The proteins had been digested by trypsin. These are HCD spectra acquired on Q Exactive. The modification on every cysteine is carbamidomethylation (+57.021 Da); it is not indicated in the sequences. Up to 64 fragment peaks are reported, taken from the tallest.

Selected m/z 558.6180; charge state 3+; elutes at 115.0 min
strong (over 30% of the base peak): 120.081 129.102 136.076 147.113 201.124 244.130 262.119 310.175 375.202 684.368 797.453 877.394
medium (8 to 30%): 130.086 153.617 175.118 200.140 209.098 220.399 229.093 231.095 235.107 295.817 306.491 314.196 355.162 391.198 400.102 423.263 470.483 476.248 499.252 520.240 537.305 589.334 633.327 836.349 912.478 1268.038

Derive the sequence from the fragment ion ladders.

The precursor ion at m/z 558.6180 carries charge 3+, so its neutral mass is 1672.832 Da.

From a start of water plus a proton (19.018), the y ions read from the C-terminal end:
y1 147.113: +128.095 = K
y2 310.175: +163.062 = Y
y3 423.263: +113.088 = L/I
y4 537.305: +114.042 = N
y5 684.368: +147.063 = F
y6 797.453: +113.085 = L/I
y7 912.478: +115.025 = D
Taking the last y ion from MH+ leaves 761.36 = a gap, not read here

For the b series, read from the N-terminus and start from a proton (1.007):
b2 244.130: +243.123 = a gap that fits D + K, or R + S (order open)
b3 391.198: +147.068 = F
b4 520.240: +129.042 = E
b5 633.327: +113.087 = L/I
b7 877.394: +244.067 = a gap that fits D + E (order open)

Across the two ladders, b 633.327 to the complement of y 912.478: 129.04 = E

Reading, N- to C-terminus: <gap 243.123>FELEDLFNLYK (unresolved stretches are given as masses). L = Leu or Ile.

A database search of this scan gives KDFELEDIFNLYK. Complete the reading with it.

243.123 Da is KD, whose residues add up to 243.122.
Its calculated mass is 1672.835 Da, and the precursor gives 1672.832.

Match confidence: 99%
Annotated peaks: {"147.113": "y1", "310.175": "y2", "423.263": "y3", "537.305": "y4", "684.368": "y5", "797.453": "y6", "912.478": "y7", "244.130": "b2", "391.198": "b3", "520.240": "b4", "633.327": "b5", "877.394": "b7", "129.102": "y1-H2O", "130.086": "y1-NH3", "262.119": "internal-FN", "375.202": "internal-IFN", "120.081": "imm. F", "136.076": "imm. Y"}